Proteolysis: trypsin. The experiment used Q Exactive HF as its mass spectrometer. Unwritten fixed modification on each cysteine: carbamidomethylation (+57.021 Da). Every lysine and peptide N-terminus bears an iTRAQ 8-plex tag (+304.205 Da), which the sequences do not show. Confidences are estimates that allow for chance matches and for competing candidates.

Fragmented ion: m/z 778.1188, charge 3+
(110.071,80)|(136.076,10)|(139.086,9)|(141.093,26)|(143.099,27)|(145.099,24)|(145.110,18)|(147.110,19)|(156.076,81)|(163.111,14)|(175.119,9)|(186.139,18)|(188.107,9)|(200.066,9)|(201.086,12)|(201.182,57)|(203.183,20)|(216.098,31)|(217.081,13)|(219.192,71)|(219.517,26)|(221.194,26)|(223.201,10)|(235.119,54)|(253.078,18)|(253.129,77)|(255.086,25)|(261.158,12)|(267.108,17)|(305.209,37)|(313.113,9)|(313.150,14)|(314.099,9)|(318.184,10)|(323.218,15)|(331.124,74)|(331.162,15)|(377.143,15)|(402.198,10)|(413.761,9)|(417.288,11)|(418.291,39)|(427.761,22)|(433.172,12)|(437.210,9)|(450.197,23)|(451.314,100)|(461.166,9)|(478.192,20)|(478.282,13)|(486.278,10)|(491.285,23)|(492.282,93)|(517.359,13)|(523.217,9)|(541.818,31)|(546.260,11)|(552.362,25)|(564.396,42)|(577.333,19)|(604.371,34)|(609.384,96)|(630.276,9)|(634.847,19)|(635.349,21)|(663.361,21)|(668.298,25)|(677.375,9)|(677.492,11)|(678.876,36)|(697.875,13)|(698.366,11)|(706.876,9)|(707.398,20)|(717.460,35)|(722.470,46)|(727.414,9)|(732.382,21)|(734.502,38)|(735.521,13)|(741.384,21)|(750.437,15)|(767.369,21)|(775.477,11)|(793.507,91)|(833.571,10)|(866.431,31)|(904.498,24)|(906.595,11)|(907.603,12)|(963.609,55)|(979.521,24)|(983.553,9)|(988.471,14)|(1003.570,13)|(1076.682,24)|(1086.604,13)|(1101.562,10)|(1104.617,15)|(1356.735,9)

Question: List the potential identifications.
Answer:
1. WILHEVADGSSVGIIK	firm

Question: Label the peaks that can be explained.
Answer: 110.071 immonium H | 305.209 intact tag | 331.124 int. ADGS | 331.162 int. GSSV | 417.288 y5++ | 427.761 b4++ | 437.210 int. HEVA | 451.314 y1 | 491.285 b1 | 492.282 b5++ | 541.818 b6++ | 564.396 y2 | 577.333 b7++ | 604.371 b2 | 634.847 b8++ | 635.349 b8++ iso1 | 663.361 b9++ | 677.492 y3 | 697.875 b10-H2O++ | 706.876 b10++ | 717.460 b3 | 734.502 y4 | 741.384 b11-H2O++ | 833.571 y5 | 983.553 b5

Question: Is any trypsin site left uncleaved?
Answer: Missed sites: 0.

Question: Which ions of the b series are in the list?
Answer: b1, b2, b3, b4, b5, b6, b7, b8, b9 and b10.